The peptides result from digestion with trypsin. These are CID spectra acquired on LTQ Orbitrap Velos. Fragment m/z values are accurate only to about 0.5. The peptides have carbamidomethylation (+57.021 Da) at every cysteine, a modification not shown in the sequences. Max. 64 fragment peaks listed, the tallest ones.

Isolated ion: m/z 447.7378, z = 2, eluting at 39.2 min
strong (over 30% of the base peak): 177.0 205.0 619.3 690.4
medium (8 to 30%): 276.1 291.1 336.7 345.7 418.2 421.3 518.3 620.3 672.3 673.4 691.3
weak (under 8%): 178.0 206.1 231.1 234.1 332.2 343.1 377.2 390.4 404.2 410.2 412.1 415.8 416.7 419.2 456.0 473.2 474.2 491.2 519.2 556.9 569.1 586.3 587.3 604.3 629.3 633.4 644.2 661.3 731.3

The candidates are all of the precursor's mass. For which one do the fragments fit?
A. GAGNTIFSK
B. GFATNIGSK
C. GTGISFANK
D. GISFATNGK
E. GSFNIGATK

The answer is B. Ion matches (b and y): 3 for A, 14 for B, 3 for C, 2 for D and 2 for E.

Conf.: almost certain, 99%
Labelled peaks:
690.4  y7
177.0  a2
619.3  y6
205.0  b2
672.3  y7-H2O
336.7  y7-H2O++
691.3  y7 iso1
518.3  y5
345.7  y7++
276.1  b3
291.1  y3
620.3  y6 iso1
673.4  y7-H2O iso1
404.2  y4
410.2  y8-H2O++
604.3  b6
377.2  b4
587.3  b6-NH3
234.1  y2
644.2  b7-NH3
519.2  y5 iso1